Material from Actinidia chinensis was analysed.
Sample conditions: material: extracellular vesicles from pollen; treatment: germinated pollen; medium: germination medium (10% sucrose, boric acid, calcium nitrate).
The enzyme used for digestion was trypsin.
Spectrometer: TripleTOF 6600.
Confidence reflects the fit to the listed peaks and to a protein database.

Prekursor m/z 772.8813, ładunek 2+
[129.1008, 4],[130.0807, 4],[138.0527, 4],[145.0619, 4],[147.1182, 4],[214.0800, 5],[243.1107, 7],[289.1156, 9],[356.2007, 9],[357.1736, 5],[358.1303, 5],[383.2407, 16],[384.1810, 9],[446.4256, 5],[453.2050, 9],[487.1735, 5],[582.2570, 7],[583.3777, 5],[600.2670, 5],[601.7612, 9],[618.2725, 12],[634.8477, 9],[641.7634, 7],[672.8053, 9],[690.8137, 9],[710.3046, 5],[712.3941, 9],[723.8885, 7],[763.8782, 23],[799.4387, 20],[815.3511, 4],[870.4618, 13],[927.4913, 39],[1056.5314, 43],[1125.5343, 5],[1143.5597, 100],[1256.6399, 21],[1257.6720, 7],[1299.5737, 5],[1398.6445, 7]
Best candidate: GSGSLSEGASESLHVK
Chance of being right: 99%
Elemental formula: C63H105N19O26; Calculated mass: 1543.7478 Da; Share of listed intensity explained: 74%; Measured neutral mass: 1543.748 Da; Residues the ladder does not order: G1-S2, G3-S4, E11-L13
Marked peaks:
1143.5597	y11
1056.5314	y10
927.4913	y9
763.8782	precursor-H2O²⁺
1256.6399	y12
799.4387	y7
383.2407	y3
870.4618	y8
618.2725	b7
384.1810	b5-H2O
289.1156	b4
690.8137	b15-H2O²⁺
712.3941	y6
1398.6445	b15
600.2670	b7-H2O
1125.5343	y11-H2O
1299.5737	b14
815.3511	b10-H2O
129.1008	y1-H2O
145.0619	b2